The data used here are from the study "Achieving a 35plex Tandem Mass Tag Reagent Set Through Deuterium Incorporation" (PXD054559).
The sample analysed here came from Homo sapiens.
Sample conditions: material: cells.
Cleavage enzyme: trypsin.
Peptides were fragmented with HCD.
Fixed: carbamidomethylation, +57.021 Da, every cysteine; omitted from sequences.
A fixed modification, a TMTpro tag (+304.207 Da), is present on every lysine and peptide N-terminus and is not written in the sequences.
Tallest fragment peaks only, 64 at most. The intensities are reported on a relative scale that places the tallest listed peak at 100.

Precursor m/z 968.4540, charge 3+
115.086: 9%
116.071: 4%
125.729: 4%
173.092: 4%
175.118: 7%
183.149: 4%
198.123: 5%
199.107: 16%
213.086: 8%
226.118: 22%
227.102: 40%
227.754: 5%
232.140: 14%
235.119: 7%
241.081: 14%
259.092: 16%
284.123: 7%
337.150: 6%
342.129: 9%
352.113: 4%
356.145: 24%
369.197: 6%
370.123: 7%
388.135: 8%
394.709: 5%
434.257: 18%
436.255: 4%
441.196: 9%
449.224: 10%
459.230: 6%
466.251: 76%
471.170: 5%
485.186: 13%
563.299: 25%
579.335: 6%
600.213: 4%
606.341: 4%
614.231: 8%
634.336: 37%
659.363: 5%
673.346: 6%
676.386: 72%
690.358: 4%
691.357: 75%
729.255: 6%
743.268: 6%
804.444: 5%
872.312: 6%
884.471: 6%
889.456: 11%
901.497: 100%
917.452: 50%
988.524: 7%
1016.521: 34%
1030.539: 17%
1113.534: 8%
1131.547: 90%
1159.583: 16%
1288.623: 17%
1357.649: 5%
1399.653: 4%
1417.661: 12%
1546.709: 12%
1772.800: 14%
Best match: EEAGPEVDPEEEEEEPQPLPHGR
Confidence in the match: confident, 99%
PTMs: only the fixed ones
Elemental formula: C117[13C]7H188N30[15N]2O48
Calculated monoisotopic mass: 2902.3429 Da
Matched intensity: 93%
Cleavages seen: 20 of 22
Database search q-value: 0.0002
Taxon: Homo sapiens
Annotated peaks:
m/z 175.118: y1
m/z 232.140: y2
m/z 369.197: y3
m/z 466.251: y4
m/z 579.335: y5
m/z 676.386: y6
m/z 804.444: y7
m/z 901.497: y8
m/z 1030.539: y9
m/z 1159.583: y10
m/z 1288.623: y11
m/z 1417.661: y12
m/z 1546.709: y13
m/z 1772.800: y15
m/z 434.257: b1
m/z 563.299: b2
m/z 634.336: b3
m/z 691.357: b4
m/z 917.452: b6
m/z 1016.521: b7
m/z 1131.547: b8
m/z 1357.649: b10
m/z 449.224: y4-17
m/z 659.363: y6-17
m/z 884.471: y8-17
m/z 1399.653: y12-18
m/z 673.346: b4-18
m/z 1113.534: b8-18
m/z 606.341: a3
m/z 889.456: a6
m/z 988.524: a7
m/z 198.123: int. PQ-28
m/z 199.107: int. PE-28
m/z 213.086: int. DP
m/z 226.118: int. PQ
m/z 227.102: int. PE
m/z 235.119: int. PH
m/z 241.081: int. EE-18
m/z 259.092: int. EE
m/z 284.123: int. GPE
m/z 342.129: int. DPE
m/z 356.145: int. PEE
m/z 370.123: int. EEE-18
m/z 388.135: int. EEE
m/z 436.255: int. PQPL
m/z 441.196: int. PEVD
m/z 471.170: int. DPEE
m/z 485.186: int. PEEE
m/z 614.231: int. PEEEE
m/z 743.268: int. PEEEEE